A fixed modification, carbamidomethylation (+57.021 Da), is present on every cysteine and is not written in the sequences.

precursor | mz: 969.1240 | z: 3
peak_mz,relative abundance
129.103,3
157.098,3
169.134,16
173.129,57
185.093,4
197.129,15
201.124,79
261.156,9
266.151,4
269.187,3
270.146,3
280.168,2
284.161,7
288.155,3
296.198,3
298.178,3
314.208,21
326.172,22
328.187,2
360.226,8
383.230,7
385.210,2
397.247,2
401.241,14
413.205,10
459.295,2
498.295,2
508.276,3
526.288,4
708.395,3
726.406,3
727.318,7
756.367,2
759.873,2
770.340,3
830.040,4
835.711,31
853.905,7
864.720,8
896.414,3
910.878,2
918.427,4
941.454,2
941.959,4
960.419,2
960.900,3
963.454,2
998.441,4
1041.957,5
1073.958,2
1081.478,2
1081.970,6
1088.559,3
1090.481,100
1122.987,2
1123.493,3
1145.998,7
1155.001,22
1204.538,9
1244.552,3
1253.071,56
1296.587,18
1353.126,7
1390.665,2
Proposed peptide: TVLSPVEPSCEGMQCAAGQRCQVVGGK (prob. 99%)
Modified residues: only the fixed ones; Theoretical neutral mass: 2904.3351 Da; Matched intensity: 86%; Bond coverage: 16 of 26; Taxon: Homo sapiens
Marked peaks: 1090.481 = y20++, 201.124 = b2, 173.129 = a2, 1253.071 = y23++, 1155.001 = y21++, 326.172 = int(PVE), 314.208 = b3, 1296.587 = y24++, 169.134 = int(PV-CO), 197.129 = int(PV), 401.241 = b4, 413.205 = int(SPVE), 1204.538 = y22++, 261.156 = y3, 864.720 = y24+++, 360.226 = y4, 383.230 = b4-H2O, 1353.126 = y25++, 284.161 = int(SPV), 1145.998 = y21-H2O++, 853.905 = y16++, 1081.970 = y20-NH3++, 1041.957 = y19++, 918.427 = y17++, 266.151 = int(SPV-H2O), 998.441 = y18++, 185.093 = int(SP), 1088.559 = y10, 129.103 = y1-H2O, 157.098 = int(VG), 708.395 = b7-H2O, 1244.552 = y23-NH3++, 726.406 = b7, 298.178 = int(LSP), 296.198 = b3-H2O, 1390.665 = y13, 1081.478 = y20-H2O++, 498.295 = b5, 459.295 = y5, 759.873 = y14++, 397.247 = int(VLSP), 280.168 = int(LSP-H2O), 963.454 = parent-NH3+++

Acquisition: Sample organism: Homo sapiens. Cleavage enzyme: trypsin. For these spectra the fragmentation method was HCD.